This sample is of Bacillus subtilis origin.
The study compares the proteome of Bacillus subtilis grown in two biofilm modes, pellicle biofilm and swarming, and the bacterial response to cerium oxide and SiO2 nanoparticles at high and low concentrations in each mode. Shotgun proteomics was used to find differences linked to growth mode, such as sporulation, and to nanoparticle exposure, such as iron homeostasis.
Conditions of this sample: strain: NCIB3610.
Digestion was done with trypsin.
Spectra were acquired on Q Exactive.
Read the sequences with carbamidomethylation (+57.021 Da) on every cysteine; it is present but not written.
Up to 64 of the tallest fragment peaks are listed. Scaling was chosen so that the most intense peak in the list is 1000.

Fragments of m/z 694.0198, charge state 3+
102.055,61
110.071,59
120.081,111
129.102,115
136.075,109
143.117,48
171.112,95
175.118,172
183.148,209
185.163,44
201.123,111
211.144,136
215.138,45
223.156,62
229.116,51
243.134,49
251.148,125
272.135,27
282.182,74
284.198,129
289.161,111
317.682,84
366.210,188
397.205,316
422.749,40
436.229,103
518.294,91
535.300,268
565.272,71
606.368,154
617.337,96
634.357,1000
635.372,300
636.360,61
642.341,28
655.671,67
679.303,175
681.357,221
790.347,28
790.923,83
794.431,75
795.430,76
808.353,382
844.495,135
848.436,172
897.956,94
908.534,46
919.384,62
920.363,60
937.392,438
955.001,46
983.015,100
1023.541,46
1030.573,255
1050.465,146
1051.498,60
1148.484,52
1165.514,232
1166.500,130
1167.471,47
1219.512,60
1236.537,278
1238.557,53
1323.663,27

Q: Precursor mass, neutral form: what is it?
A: 2079.038 Da, obtained as 3 × (m/z − 1.00728).

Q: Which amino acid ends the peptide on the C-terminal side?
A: Arginine, written R.

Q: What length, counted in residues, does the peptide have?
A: The peptide has 18 residues.

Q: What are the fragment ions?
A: imm(E) at 102.055, imm(H) at 110.071, imm(F) at 120.081, internal LG-CO at 143.117, internal LG at 171.112, y1 at 175.118, internal PI-CO at 183.148, internal DL-CO at 201.123, internal PI at 211.144, internal LE-CO at 215.138, a2 at 223.156, internal DL at 229.116, internal LE at 243.134, b2 at 251.148, y2-NH3 at 272.135, y2 at 289.161, b6++ at 317.682, b7++ at 366.210, internal PIAD at 397.205, b8++ at 422.749, y3 at 436.229, b5 at 535.300, y4 at 565.272, a6 at 606.368, b6-NH3 at 617.337, b6 at 634.357, y5 at 679.303, y6-H2O at 790.347, y6 at 808.353, b8 at 844.495, y7-H2O at 919.384, y7-NH3 at 920.363, y7 at 937.392, b10 at 1030.573, y8 at 1050.465, y9-NH3 at 1148.484, y9 at 1165.514, y10-NH3 at 1219.512, y10 at 1236.537

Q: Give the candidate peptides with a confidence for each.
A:
  HILGNVPIADLEENEFNR - 0.99

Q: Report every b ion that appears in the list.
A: b2, b5, b6, b7, b8 and b10.